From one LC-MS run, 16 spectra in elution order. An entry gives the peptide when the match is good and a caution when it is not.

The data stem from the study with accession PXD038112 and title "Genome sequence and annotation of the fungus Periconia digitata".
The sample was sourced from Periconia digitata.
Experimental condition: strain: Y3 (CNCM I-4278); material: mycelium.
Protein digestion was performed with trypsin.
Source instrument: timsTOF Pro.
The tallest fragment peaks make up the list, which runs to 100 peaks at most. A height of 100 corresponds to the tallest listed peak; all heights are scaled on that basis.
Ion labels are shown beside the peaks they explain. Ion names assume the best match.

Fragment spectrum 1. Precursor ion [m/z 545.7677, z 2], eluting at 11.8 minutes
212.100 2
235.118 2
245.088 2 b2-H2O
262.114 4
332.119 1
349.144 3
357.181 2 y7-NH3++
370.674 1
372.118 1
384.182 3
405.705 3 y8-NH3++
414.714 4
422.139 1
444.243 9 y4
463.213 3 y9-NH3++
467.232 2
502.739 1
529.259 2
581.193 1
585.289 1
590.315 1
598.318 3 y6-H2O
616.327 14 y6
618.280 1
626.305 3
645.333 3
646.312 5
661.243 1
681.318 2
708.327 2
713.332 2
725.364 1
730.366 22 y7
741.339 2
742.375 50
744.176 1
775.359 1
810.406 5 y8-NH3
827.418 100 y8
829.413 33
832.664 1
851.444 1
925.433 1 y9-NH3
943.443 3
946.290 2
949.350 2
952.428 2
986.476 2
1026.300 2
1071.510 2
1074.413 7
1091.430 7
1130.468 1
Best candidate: FDPNATPAEK as its M+1 isotope 0.55 or none of these 0.45

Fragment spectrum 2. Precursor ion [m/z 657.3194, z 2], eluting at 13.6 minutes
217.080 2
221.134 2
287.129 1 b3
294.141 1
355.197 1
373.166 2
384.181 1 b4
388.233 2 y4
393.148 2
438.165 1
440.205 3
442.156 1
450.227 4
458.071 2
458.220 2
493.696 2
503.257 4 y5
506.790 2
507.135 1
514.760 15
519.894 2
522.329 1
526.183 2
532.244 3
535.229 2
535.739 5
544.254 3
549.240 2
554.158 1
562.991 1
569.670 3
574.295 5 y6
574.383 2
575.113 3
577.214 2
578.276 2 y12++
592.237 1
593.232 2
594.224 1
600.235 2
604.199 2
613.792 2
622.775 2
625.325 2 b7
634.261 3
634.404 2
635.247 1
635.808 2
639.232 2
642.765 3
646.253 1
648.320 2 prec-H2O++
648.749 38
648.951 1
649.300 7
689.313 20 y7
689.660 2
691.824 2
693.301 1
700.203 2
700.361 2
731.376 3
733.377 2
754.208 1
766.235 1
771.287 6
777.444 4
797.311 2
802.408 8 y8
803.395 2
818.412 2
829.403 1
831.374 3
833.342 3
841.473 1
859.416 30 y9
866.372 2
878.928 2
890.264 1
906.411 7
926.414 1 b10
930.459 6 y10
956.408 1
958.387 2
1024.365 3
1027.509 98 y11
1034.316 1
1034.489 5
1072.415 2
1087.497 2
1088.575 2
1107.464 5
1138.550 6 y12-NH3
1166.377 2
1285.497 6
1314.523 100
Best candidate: TGQPAGLDADAAAR 0.99
Formula: C53H88N18O21 | Precursor mass error: -9.8 ppm | Source protein: Uncharacterized protein (PDIGIT_LOCUS14105, A0A9W4USZ3) | Termini: one end was not made by the enzyme

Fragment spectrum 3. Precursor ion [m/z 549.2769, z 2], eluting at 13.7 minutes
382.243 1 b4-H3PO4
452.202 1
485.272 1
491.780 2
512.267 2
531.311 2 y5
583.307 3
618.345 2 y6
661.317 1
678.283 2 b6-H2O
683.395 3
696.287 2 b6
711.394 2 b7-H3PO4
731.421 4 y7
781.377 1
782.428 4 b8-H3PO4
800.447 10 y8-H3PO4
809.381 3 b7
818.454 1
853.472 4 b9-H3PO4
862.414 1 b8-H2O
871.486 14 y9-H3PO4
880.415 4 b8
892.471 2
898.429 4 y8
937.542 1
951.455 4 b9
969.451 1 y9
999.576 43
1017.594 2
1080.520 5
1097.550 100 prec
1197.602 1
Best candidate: KAS[Phospho]LSEIAAK 0.98
Formula: C44H81N12O18P | Precursor mass error: -12.5 ppm | Source protein: Major facilitator superfamily (MFS) profile domain-containing protein (PDIGIT_LOCUS6730, A0A9W4XUT4)

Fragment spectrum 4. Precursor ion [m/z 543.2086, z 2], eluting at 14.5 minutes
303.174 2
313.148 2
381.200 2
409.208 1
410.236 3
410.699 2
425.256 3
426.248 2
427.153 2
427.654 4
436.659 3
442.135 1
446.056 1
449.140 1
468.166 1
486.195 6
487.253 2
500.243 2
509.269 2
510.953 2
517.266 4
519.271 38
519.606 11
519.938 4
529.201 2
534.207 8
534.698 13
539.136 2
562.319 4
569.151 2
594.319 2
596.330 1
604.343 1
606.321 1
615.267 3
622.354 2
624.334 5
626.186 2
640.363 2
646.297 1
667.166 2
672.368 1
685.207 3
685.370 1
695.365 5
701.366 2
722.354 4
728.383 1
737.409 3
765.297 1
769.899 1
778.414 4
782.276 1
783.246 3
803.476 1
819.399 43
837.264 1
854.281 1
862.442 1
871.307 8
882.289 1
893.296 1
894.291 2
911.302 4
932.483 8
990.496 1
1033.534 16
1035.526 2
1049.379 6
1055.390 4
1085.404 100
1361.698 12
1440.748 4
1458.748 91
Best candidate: unidentified

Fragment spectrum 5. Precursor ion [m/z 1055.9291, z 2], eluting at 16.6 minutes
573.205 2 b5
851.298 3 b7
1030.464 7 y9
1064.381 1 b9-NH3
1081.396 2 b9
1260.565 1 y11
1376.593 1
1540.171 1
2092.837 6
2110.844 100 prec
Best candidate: AEENEYDTEPNDEGEIEK 0.60 or none of these 0.40

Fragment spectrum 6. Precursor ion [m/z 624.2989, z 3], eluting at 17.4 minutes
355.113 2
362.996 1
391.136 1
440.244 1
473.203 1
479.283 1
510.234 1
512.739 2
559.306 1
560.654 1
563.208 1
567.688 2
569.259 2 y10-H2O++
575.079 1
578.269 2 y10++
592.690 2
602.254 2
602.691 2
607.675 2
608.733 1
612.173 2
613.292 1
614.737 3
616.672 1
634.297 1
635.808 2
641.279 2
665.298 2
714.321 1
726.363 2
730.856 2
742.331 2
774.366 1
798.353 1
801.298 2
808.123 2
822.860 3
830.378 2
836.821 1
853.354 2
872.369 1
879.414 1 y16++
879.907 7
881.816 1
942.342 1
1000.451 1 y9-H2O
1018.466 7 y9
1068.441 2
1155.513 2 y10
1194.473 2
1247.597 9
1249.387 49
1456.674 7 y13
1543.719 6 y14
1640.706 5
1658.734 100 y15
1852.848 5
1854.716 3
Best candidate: IVDSSTIHPDTSNDLEK 0.80 or none of these 0.20

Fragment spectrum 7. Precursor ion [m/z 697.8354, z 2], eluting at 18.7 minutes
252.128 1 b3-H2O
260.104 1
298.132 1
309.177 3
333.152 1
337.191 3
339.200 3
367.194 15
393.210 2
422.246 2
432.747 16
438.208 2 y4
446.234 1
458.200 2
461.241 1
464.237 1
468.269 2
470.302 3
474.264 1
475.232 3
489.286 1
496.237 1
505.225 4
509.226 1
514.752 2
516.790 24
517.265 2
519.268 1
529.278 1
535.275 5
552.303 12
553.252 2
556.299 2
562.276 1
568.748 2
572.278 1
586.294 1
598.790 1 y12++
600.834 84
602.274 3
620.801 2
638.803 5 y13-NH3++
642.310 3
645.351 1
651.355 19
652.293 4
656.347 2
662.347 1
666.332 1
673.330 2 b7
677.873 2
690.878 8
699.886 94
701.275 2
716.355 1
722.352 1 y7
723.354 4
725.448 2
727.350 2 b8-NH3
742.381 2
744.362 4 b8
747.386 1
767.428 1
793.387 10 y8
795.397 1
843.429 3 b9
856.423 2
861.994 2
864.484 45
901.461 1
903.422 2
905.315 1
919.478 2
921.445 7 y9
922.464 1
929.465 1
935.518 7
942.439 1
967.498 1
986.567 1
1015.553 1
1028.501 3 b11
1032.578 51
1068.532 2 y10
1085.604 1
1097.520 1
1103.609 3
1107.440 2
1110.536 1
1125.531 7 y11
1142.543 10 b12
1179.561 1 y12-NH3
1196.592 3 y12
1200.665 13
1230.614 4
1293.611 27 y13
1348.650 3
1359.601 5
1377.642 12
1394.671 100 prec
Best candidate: TPAGFQAAVNANPH 0.90
Formula: C61H91N19O19 | Precursor mass error: -12.6 ppm | Source protein: Uncharacterized protein (PDIGIT_LOCUS8828, A0A9W4UK71) | Termini: one end was not made by the enzyme

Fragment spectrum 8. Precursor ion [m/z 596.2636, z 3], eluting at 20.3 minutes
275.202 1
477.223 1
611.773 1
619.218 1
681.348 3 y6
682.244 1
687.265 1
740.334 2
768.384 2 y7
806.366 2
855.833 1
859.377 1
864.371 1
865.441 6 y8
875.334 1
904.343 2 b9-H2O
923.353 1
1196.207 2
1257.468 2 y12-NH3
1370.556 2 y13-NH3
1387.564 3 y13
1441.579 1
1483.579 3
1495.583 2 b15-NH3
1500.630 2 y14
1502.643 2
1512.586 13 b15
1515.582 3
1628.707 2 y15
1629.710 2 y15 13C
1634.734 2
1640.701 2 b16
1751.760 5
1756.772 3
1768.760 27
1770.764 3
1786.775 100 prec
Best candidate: ASQLLDGPSPSFSGDKK + an iron(III) ion in place of three protons (+52.911 Da) (site open) 0.90
Source protein: 6-phosphogluconate dehydrogenase, decarboxylating (PDIGIT_LOCUS8259, A0A9W4XRT0)

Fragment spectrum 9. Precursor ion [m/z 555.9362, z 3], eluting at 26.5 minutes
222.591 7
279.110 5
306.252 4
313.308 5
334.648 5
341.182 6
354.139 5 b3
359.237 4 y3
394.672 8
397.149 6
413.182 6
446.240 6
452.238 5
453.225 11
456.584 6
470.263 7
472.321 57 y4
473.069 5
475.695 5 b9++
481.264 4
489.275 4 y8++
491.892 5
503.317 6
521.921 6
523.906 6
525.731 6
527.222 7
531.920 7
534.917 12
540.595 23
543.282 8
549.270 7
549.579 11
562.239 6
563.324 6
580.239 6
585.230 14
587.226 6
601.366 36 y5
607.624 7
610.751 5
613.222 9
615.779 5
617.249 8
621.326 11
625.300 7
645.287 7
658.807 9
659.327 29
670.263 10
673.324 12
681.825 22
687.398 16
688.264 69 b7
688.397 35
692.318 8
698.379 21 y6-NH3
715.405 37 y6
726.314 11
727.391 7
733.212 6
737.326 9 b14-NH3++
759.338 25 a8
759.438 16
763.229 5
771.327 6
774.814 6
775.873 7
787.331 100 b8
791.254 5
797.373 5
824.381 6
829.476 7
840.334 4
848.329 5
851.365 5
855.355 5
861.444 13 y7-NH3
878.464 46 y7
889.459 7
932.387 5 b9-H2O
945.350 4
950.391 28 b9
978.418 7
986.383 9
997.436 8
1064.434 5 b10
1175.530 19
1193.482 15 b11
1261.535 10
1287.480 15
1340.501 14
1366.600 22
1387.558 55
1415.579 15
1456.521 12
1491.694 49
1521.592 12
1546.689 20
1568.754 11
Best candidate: ESHGGYGVYNELLAR as its M+1 isotope 0.99
Formula: C73H109N21O24 | Source protein: glycogenin glucosyltransferase (PDIGIT_LOCUS6744, A0A9W4XQG6)

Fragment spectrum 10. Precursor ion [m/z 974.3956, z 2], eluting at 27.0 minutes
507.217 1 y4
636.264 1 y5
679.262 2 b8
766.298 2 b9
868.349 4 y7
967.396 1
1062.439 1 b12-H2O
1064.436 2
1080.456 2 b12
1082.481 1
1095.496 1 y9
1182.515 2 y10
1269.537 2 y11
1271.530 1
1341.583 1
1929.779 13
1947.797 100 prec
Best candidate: N[Deamidated]GGGSSFASSNITMEEAC[Carbamidomethyl]K 0.80 or none of these 0.20

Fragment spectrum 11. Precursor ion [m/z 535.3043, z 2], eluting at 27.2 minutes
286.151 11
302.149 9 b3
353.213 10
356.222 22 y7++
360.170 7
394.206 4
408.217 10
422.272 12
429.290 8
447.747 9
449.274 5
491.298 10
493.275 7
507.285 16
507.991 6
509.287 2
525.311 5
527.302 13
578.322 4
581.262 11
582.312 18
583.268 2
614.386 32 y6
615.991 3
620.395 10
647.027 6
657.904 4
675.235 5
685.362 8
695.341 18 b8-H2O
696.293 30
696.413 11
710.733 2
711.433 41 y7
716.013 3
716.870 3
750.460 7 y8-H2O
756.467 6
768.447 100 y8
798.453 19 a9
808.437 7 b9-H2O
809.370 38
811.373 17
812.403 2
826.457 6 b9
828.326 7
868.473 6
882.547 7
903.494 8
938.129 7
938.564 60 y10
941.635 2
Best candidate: MGIGPSVAIPK 0.98
Formula: C48H84N12O13S | Precursor mass error: -5.7 ppm | Source protein: Uncharacterized protein (PDIGIT_LOCUS4365, A0A9W4XH03) | Termini: one end was not made by the enzyme

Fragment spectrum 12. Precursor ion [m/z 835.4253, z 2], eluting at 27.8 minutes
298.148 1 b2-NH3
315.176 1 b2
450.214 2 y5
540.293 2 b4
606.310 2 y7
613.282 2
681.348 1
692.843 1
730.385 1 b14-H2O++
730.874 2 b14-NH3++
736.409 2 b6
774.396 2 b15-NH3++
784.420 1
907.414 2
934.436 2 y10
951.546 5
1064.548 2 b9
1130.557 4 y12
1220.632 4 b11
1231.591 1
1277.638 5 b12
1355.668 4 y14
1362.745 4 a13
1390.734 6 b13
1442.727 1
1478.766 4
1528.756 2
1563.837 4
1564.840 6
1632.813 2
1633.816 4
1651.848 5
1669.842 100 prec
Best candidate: WKPQPVVNN[Deamidated]GVGLSSS 0.75 or WKPQPVVN[Deamidated]NGVGLSSS 0.10
Source protein: FAD/NAD(P)-binding domain-containing protein (PDIGIT_LOCUS12401, A0A9W4UP32)

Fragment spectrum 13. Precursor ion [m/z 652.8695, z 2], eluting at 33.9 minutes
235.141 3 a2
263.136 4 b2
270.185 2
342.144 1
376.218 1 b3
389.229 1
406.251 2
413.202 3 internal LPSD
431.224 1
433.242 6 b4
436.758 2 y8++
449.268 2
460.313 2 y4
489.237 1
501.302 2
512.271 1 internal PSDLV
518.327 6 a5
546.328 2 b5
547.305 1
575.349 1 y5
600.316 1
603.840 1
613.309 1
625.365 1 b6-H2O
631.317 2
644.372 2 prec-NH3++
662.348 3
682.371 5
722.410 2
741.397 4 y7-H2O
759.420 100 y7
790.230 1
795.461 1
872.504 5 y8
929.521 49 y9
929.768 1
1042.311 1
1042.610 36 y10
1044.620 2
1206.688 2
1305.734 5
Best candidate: VYIGLPSDLVTK 0.99
Formula: C61H101N13O18 | Precursor mass error: -11.0 ppm | Source protein: Pyruvate decarboxylase (PDIGIT_LOCUS11556, A0A9W4UQC2) | Termini: one end was not made by the enzyme

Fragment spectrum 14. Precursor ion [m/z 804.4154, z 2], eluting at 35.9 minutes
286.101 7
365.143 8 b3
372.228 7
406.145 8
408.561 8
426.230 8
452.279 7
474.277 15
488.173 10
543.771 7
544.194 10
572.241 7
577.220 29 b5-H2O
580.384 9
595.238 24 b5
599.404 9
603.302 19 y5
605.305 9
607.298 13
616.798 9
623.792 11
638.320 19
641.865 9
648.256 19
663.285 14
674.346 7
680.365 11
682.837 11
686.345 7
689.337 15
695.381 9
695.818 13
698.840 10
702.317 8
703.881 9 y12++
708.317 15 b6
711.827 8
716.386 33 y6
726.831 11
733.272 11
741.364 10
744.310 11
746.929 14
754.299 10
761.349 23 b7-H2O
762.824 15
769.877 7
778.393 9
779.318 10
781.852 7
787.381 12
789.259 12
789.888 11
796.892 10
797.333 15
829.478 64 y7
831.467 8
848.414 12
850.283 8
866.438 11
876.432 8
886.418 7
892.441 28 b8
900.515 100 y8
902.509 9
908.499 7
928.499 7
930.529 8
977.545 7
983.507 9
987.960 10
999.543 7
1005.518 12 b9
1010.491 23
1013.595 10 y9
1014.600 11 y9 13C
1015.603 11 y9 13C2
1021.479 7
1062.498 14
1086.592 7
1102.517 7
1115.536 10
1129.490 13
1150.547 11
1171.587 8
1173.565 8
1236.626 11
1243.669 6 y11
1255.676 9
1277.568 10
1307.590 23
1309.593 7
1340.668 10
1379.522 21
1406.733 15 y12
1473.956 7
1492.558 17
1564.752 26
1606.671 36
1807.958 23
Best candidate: SNYTELALIELGER 0.99
Formula: C70H114N18O25 | Precursor mass error: -2.5 ppm | Source protein: Het-C-domain-containing protein (PDIGIT_LOCUS12639, A0A9W4UNZ0) | Termini: one end was not made by the enzyme

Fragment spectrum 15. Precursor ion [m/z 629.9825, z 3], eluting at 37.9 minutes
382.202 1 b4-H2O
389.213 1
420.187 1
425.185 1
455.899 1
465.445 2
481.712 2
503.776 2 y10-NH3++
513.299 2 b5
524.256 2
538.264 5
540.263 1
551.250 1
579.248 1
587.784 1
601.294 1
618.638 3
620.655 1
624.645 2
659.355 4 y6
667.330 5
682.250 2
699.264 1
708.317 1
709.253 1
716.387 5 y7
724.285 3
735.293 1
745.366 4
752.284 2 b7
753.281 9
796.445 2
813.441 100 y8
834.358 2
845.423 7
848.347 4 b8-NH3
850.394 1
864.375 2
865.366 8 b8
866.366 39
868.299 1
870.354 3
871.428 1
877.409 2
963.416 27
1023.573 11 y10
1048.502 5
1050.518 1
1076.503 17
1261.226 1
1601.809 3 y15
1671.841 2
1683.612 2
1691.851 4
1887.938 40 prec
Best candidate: AQSLLDAIPIPGNSPITK + an iron(III) ion in place of three protons (+52.911 Da) (site open) 0.40 or none of these 0.60

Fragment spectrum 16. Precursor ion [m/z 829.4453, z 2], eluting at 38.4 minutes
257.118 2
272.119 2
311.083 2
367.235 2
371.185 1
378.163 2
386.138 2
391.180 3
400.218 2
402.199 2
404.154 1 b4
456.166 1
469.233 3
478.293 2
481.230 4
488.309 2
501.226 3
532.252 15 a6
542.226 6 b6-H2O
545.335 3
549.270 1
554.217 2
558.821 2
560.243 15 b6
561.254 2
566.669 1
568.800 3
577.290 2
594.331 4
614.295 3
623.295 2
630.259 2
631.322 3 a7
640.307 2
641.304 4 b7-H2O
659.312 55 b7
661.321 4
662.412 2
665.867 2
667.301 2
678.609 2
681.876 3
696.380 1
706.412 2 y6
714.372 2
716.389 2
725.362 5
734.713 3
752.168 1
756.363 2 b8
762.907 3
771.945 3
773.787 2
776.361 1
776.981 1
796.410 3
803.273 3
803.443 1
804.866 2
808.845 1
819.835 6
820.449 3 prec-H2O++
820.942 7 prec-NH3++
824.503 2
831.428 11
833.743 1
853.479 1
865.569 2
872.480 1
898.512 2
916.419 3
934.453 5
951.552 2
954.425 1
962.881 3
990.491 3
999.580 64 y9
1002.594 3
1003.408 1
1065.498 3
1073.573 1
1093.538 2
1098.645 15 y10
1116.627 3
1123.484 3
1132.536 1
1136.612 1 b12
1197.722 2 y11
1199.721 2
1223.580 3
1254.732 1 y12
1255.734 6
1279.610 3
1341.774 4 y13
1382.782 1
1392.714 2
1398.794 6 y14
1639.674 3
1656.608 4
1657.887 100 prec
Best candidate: C[Carbamidomethyl]VGSGVVPPVLAFVEK 0.99
Formula: C76H124N18O21S | Precursor mass error: -9.0 ppm | Source protein: Importin-95 (PDIGIT_LOCUS9614, A0A9W4UHX7) | Termini: one end was not made by the enzyme